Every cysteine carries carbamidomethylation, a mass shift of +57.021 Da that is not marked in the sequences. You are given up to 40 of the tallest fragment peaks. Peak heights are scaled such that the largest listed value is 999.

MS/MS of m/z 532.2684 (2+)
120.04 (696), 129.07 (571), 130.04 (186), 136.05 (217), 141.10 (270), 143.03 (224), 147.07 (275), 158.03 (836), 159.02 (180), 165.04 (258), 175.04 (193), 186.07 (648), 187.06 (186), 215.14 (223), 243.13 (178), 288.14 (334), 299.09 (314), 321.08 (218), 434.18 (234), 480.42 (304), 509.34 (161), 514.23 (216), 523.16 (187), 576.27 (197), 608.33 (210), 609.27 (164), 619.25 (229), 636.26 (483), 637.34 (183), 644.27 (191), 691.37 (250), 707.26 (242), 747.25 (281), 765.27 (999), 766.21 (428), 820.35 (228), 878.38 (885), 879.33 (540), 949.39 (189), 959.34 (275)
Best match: NALESDLSSK (confidence 99%)
Molecular formula: C43H74N12O19; Calculated mass: 1062.5193 Da; Intensity explained: 57%; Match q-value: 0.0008; Taxon: Exaiptasia diaphana; Observed mass: 1062.522 Da
Peak labels: 129.07 (y1-H2O); 147.07 (y1); 158.03 (a2); 186.07 (b2); 299.09 (b3); 321.08 (y3); 434.18 (y4); 523.16 (precursor-H2O^2+); 619.25 (y6-NH3); 636.26 (y6); 637.34 (y6 13C); 747.25 (y7-H2O); 765.27 (y7); 766.21 (y7 13C); 878.38 (y8); 879.33 (y8 13C); 949.39 (y9)

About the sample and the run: Species: Exaiptasia diaphana. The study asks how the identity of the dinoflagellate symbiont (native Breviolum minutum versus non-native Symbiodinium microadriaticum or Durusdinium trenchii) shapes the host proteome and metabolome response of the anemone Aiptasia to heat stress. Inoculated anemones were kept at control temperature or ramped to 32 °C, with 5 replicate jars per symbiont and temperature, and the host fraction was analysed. Experimental condition: material: host tissue fraction (symbionts removed). Protein digestion was performed with trypsin. The peptide ions were fragmented by HCD; the mass spectrometer was Orbitrap Fusion Lumos. Fragment masses are of low resolution, good to about 0.5 m/z.